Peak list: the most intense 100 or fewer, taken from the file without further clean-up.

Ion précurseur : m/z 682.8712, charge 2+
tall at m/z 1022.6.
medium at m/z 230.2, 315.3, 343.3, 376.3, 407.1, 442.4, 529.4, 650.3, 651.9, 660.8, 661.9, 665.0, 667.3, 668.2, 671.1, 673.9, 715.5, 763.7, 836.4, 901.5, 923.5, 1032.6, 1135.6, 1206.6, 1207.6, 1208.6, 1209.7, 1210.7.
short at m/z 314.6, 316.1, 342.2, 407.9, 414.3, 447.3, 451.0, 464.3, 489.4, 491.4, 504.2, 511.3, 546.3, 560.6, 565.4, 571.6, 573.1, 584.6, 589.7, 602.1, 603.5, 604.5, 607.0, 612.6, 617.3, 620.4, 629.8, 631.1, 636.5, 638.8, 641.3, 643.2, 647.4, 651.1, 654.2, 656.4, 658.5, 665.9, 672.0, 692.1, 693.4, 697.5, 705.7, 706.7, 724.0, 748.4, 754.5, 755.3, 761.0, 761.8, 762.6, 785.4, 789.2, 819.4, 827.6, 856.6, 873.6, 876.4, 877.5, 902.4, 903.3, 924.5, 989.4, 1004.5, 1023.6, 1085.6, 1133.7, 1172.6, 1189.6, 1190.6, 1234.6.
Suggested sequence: [TMT6plex]-IVSWWMTGR
Probability correct: 99%
Molecular formula: C61[13C]4H98N15[15N]O14S; Calculated monoisotopic mass: 1363.7274 Da; Matched intensity: 44%; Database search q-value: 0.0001; Source protein: DNA (cytosine-5)-methyltransferase 3A (DNMT3A, Q9Y6K1); Species: Homo sapiens; Measured neutral mass: 1363.728 Da; Order not fixed by the main ion series: none
Matched peaks: 315.3 (a_1 or y_3-H2O) | 343.3 (b_1) | 414.3 (a_2) | 442.4 (b_2) | 447.3 (y_4-NH3) | 464.3 (y_4) | 511.3 (b_3-H2O) | 529.4 (b_3) | 650.3 (y_5) | 651.1 (y_5 iso1) | 673.9 (parent-H2O^2) | 697.5 (b_4-H2O) | 715.5 (b_4) | 819.4 (y_6-NH3) | 836.4 (y_6) | 873.6 (a_5) | 901.5 (b_5) | 902.4 (b_5 iso1) | 923.5 (y_7) | 924.5 (y_7 iso1) | 1022.6 (y_8) | 1023.6 (y_8 iso1) | 1032.6 (b_6) | 1133.7 (b_7) | 1172.6 (b_8-H2O) | 1190.6 (b_8)

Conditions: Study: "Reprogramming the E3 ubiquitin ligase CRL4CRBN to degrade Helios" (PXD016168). The sample originates from Homo sapiens. Sample conditions: run type: fraction series; strain: Jurkat; material: cells; health: T-cell acute lymphoblastic leukemia cell line; time: 4 hours; tmt channels: vehicle (DMSO) x3, ALV1 1 µM, ALV2 1 µM; fraction: 10. The peptides result from digestion with trypsin. MS/MS on Orbitrap Fusion Lumos, fragmentation by CID. The fragment scans are low resolution (about ±0.5 m/z).